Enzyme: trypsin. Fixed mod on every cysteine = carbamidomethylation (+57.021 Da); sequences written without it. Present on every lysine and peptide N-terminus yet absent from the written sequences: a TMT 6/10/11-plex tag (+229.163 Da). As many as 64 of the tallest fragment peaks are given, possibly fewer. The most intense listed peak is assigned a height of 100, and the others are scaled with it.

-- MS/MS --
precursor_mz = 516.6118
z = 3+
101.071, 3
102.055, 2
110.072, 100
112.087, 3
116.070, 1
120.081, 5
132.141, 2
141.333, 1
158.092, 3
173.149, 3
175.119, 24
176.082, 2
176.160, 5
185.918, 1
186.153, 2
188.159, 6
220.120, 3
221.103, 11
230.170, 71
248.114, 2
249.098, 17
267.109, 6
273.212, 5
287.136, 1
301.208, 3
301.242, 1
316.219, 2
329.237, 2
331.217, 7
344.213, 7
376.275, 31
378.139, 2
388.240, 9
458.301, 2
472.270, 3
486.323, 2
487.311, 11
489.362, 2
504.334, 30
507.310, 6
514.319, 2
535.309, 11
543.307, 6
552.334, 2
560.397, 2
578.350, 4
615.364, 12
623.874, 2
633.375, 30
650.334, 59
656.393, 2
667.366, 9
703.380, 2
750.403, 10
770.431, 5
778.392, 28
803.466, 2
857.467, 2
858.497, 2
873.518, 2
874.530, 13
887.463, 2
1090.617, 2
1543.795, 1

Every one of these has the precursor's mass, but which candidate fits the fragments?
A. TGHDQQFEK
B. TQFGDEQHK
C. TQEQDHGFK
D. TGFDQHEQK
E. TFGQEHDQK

Answer: D
The counts of b and y ions that match are 3 for A, 4 for B, 2 for C, 9 for D and 4 for E.

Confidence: very high, 99%
Assignments:
mz,ion
376.275,y1
504.334,y2
633.375,y3
770.431,y4
331.217,b1
388.240,b2
535.309,b3
650.334,b4
778.392,b5
486.323,y2-H2O
487.311,y2-NH3
615.364,y3-H2O
507.310,a3
249.098,internal-HE-H2O
267.109,internal-HE
101.071,Q immonium
102.055,E immonium
110.072,H immonium
120.081,F immonium
230.170,whole tag